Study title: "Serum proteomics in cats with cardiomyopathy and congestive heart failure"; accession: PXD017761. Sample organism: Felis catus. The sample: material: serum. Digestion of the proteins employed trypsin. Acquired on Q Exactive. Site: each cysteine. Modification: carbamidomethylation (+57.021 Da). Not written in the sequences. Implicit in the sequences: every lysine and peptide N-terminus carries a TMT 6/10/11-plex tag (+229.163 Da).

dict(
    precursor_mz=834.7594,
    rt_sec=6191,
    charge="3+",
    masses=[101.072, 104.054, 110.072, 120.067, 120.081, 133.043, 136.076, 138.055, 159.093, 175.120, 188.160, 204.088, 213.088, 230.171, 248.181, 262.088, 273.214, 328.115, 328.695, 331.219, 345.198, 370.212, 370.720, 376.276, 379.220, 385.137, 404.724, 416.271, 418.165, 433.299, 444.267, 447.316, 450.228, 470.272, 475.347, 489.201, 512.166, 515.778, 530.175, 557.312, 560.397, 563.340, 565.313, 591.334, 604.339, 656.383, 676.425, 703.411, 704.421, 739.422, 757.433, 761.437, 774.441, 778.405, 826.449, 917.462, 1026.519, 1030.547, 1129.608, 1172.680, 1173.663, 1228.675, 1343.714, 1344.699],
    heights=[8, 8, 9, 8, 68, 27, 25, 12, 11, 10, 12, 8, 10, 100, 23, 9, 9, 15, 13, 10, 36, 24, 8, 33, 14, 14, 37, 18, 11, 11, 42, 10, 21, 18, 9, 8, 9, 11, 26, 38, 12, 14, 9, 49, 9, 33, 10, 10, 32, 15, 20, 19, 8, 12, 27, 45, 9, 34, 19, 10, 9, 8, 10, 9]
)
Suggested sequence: TPEVTCLVVDLGPDDSDVQIT
Certainty: 99%
Modifications: only the fixed ones | Chemical formula: C104[13C]4H177N24[15N]O40S | Calculated monoisotopic mass: 2501.2410 Da | Precursor error: +6.1 ppm | Backbone bonds with an ion: 10 of 20 | Observed mass: 2501.256 Da | Specificity: one end was not made by the enzyme
Matched peaks:
| m/z | ion |
|---|---|
| 101.072 | imm(Q) |
| 120.067 | y1 |
| 133.043 | imm(C(cam)) |
| 230.171 | tag ion |
| 331.219 | b1 |
| 557.312 | b3 |
| 656.383 | b4 |
| 739.422 | b5-H2O |
| 757.433 | b5 |
| 917.462 | b6 |
| 1030.547 | b7 |
| 1129.608 | b8 |
| 1228.675 | b9 |
| 1343.714 | b10 |